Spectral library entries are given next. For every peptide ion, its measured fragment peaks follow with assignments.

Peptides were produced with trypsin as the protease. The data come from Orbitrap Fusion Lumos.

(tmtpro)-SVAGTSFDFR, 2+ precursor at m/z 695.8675
(226.815,55) (226.831,23) (230.170,43) (233.180,22) (235.107,21)[int. SF] (305.160,75)[y2-NH3] (305.214,48)[tag ion] (322.186,1000)[y2] (350.134,23)[int. SFD] (364.251,19)[a1]
(392.246,94)[b1] (395.224,17) (420.185,27)[y3-NH3] (433.782,21) (437.213,20)[y3] (451.319,93) (463.320,27)[a2] (471.927,30) (488.928,22) (491.314,77)[b2]
(526.321,68) (538.351,154) (562.350,86)[b3] (599.842,30) (619.372,44)[b4] (624.860,20) (651.435,66) (656.861,37) (671.311,21)[y5] (686.858,33)[precursor-H2O 2+]
(693.386,20) (707.384,19) (720.421,43)[b5] (741.894,19) (750.901,44) (777.417,18) (786.417,25) (789.440,21)[b6-H2O] (807.452,45)[b6] (818.941,20)
(822.434,29) (829.380,34)[y7] (850.942,49) (860.460,18) (865.526,19) (892.459,32) (900.418,59)[y8] (921.499,24) (936.514,16)[b7-H2O] (954.515,20)[b7]
(983.520,20) (999.488,46)[y9] (1015.522,20) (1069.547,239)[b8] (1086.519,32) (1158.554,39) (1161.559,43) (1212.564,75) (1215.583,44) (1218.584,39)
(1229.588,361) (1230.586,365) (1233.597,349) (1235.606,231)
Certainty: 0.99